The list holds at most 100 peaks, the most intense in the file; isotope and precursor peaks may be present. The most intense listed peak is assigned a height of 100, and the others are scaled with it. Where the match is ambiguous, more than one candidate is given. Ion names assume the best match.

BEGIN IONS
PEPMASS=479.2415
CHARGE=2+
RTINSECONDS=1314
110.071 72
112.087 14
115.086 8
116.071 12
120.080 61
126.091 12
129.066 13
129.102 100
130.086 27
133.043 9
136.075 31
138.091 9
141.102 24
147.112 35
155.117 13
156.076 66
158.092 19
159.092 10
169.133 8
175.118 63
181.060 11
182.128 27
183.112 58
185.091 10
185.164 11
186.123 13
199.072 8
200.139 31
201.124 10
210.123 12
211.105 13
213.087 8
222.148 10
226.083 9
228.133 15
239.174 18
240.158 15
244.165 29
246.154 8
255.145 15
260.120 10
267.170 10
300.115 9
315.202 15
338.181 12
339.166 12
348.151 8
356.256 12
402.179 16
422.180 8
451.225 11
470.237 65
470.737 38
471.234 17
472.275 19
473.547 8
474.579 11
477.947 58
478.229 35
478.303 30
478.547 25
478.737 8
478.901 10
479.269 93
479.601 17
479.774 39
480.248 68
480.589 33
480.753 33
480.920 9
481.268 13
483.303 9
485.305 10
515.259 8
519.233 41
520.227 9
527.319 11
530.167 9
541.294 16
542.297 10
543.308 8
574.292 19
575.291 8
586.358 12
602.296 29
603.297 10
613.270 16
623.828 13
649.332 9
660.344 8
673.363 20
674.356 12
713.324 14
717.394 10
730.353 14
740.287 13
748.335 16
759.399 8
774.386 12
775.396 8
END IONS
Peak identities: immonium H (110.07) | y1 (156.08) | a2 (200.14) | b2-H2O (210.12) | b2-NH3 (211.11) | b2 (228.13) | y2 (255.15) | b3-H2O (338.18) | b3-NH3 (339.17) | y3 (402.18) | p-H2O 2+ (470.24) | p-H2O 2+ isotope (470.74) | p-H2O 2+ 2nd isotope (471.23) | y4 (515.26) | y5 (602.30) | y5 isotope (603.30) | y6-NH3 (713.32) | y6 (730.35)
Candidates, best first:
#1 QVQSLM(+15.99)VH [99%]
Mass error: -6.8 ppm
Intensity explained: 22%
Backbone bonds with an ion: 6 of 7
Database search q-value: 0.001
Protein: SWI/SNF-related matrix-associated actin-dependent regulator of chromatin subfamily E member 1 (SMARCE1, Q969G3)
Protein positions: 230-237
Species: Homo sapiens
Order not fixed by the main ion series: Q1-V2

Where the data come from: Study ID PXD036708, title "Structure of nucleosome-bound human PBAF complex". Taxonomy: Homo sapiens. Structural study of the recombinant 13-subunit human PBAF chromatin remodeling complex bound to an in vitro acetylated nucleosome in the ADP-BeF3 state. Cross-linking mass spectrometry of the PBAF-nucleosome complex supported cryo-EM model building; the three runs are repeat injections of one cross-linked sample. The sample: strain: Expi293F; material: purified recombinant PBAF complex bound to acetylated nucleosome; treatment: DSS cross-linking with ADP-BeF3. Enzymatic digestion was performed using trypsin. The instrument was Q Exactive, and the fragmentation method was HCD.